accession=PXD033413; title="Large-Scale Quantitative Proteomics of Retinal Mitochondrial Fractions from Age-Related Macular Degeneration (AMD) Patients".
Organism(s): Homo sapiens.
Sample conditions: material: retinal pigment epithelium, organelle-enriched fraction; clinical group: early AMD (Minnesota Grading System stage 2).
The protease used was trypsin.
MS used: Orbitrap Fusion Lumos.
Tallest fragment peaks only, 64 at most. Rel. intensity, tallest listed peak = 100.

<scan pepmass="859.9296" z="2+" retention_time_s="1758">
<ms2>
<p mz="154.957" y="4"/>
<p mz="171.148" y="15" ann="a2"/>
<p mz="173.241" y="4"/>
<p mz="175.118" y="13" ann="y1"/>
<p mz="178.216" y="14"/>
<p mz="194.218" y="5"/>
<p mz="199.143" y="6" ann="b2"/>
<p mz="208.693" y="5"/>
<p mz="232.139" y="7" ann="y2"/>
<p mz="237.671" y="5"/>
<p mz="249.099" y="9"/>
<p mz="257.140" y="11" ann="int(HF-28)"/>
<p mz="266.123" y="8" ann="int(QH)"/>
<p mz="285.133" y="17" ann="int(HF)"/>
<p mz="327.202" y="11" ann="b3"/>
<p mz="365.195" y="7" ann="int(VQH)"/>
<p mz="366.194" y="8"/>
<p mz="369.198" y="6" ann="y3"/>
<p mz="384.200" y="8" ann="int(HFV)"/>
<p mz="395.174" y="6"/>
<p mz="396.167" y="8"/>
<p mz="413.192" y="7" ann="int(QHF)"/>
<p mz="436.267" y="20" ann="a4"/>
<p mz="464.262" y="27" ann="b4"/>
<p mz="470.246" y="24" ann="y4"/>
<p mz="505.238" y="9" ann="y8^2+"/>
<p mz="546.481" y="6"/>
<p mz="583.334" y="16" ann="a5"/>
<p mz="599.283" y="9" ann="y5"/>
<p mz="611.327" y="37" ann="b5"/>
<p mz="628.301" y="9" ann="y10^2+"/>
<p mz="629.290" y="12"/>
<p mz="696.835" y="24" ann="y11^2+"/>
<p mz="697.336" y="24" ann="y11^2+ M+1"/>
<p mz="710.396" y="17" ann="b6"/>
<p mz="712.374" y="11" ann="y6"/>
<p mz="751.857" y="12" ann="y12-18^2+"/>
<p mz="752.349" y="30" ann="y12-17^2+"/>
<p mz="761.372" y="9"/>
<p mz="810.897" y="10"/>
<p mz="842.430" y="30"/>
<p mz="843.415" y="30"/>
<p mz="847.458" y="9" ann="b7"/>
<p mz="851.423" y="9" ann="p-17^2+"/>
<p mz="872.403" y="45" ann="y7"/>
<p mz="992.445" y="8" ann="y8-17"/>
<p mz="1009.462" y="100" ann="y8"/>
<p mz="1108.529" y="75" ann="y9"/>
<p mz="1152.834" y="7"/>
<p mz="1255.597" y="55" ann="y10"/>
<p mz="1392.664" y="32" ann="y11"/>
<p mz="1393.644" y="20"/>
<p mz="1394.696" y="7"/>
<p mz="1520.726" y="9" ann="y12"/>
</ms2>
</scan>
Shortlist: {"VVQHFVHC[Carbamidomethyl]IETHGR": 0.99}
Modifications: carbamidomethylation on C8 | Theoretical neutral mass: 1717.8471 Da | Precursor error: -1.4 ppm | Intensity explained: 78% | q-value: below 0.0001 | Neutral mass: 1717.845 Da